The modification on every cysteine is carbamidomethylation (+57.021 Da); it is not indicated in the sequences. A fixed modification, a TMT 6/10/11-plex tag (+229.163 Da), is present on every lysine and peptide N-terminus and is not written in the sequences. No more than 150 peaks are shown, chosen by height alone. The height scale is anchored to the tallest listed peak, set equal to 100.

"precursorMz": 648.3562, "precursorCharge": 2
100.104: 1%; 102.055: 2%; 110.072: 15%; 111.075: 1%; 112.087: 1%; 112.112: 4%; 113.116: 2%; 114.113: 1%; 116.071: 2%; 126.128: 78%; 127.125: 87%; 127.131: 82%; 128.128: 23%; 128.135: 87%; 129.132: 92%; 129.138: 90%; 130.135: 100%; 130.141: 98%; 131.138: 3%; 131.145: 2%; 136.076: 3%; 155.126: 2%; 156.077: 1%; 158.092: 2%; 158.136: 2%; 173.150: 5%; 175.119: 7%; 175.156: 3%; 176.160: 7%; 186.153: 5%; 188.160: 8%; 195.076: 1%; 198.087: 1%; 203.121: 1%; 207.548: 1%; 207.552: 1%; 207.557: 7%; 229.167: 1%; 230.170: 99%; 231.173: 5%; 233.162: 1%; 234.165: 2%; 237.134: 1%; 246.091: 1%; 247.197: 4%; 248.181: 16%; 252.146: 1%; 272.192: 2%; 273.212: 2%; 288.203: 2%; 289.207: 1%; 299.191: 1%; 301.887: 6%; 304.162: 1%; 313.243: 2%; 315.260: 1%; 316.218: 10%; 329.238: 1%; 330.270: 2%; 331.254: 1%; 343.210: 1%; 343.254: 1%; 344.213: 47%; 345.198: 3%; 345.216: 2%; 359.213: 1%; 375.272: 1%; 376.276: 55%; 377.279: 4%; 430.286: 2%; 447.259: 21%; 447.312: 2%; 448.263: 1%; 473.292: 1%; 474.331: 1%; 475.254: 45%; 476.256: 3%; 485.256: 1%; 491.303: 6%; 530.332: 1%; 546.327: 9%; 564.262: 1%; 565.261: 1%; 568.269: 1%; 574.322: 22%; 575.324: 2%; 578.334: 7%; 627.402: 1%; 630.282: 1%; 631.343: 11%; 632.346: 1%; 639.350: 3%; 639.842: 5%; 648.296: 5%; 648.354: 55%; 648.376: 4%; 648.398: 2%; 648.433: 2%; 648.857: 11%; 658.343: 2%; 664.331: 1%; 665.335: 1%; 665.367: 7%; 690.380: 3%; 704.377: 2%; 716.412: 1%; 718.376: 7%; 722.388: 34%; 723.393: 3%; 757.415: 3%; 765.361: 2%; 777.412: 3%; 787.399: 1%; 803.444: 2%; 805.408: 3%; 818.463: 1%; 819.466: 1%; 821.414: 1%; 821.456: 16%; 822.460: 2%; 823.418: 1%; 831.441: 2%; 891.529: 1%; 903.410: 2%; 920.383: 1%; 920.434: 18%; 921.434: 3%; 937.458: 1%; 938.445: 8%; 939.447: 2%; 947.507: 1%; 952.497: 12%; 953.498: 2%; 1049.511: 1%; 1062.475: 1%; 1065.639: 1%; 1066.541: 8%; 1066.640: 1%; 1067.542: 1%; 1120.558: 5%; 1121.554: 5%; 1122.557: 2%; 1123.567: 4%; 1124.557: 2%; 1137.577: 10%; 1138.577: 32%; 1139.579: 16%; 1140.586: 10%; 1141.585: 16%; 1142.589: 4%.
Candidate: NMVGSSDK
Match confidence: 99%
PTMs: only the fixed ones
Calculated mass: 1294.6957 Da
Mass error: +1.7 ppm
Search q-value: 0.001
From protein: Myosin-binding protein C, cardiac-type (Mybpc3, O70468)
Precursor neutral mass: 1294.698 Da
Cleavage: one end was not made by the enzyme
Stretches of unproven order: none
Fragment ions: {"126.13": "reporter", "127.13": "reporter", "127.13": "reporter", "128.13": "reporter", "128.14": "reporter", "129.13": "reporter", "129.14": "reporter", "130.14": "reporter", "130.14": "reporter", "131.14": "reporter", "131.15": "reporter", "230.17": "whole tag", "231.17": "whole tag 13C", "316.22": "a1", "344.21": "b1", "345.22": "b1 13C", "376.28": "y1", "377.28": "y1 13C", "447.26": "a2", "448.26": "a2 13C", "473.29": "y2-H2O", "475.25": "b2", "476.26": "b2 13C", "491.30": "y2", "546.33": "a3", "574.32": "b3", "575.32": "b3 13C", "578.33": "y3", "631.34": "b4", "632.35": "b4 13C", "639.35": "p-H2O++", "639.84": "p-NH3++", "648.35": "p++", "665.37": "y4", "690.38": "a5", "704.38": "y5-H2O", "718.38": "b5", "722.39": "y5", "723.39": "y5 13C", "777.41": "a6", "787.40": "b6-H2O", "803.44": "y6-H2O", "805.41": "b6", "821.46": "y6", "822.46": "y6 13C", "903.41": "b7-NH3", "920.43": "b7", "921.43": "b7 13C", "952.50": "y7", "953.50": "y7 13C"}

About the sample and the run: Sample: Mus musculus. Conditions of this sample: material: heart; mixed conditions: sexes and strains or genotypes in one TMT set; fraction: 3. The digest was prepared with trypsin. The peptide ions were fragmented by HCD; the mass spectrometer was Q Exactive HF.